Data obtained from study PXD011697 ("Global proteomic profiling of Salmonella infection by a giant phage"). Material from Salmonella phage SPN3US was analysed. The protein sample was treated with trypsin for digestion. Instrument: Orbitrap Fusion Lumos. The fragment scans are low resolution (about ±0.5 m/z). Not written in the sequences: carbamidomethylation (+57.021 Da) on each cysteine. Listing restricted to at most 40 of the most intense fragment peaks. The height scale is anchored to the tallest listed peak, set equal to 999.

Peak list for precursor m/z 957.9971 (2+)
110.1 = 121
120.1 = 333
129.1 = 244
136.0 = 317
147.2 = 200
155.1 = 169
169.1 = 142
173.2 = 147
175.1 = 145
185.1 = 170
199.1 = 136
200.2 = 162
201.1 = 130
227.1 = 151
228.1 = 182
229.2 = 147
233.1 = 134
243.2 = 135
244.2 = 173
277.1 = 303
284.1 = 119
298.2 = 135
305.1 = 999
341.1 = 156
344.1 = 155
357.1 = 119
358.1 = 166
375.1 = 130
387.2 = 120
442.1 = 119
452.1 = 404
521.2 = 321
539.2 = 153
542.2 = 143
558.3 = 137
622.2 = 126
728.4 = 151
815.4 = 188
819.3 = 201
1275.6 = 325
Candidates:
1) (+26)-YDFSTPYTVSGIQALVK [90%]
Modifications: an acetaldehyde adduct on the N-terminus
Theoretical neutral mass: 1913.9775 Da
Precursor mass error: +1.1 ppm
Matched intensity: 54%
Bonds covered: 8 of 16
Measured neutral mass: 1913.980 Da
Order not fixed by the main ion series: Y1-D2, P6-V9, G11-I12, Q13-V16
Fragment matches:
110.1 = 121 "?"
120.1 = 333 "Imm-F"
129.1 = 244 "?"
136.0 = 317 "Imm-Y"
147.2 = 200 "y1"
155.1 = 169 "?"
169.1 = 142 "?"
173.2 = 147 "?"
175.1 = 145 "?"
185.1 = 170 "?"
199.1 = 136 "?"
200.2 = 162 "?"
201.1 = 130 "?"
227.1 = 151 "?"
228.1 = 182 "y2-H2O"
229.2 = 147 "?"
233.1 = 134 "?"
243.2 = 135 "?"
244.2 = 173 "?"
277.1 = 303 "a2"
284.1 = 119 "?"
298.2 = 135 "?"
305.1 = 999 "b2"
341.1 = 156 "y3-H2O"
344.1 = 155 "?"
357.1 = 119 "?"
358.1 = 166 "?"
375.1 = 130 "?"
387.2 = 120 "?"
442.1 = 119 "?"
452.1 = 404 "b3"
521.2 = 321 "b4-H2O"
539.2 = 153 "b4"
542.2 = 143 "?"
558.3 = 137 "y5"
622.2 = 126 "b5-H2O"
728.4 = 151 "y7"
815.4 = 188 "y8"
819.3 = 201 "?"
1275.6 = 325 "y12"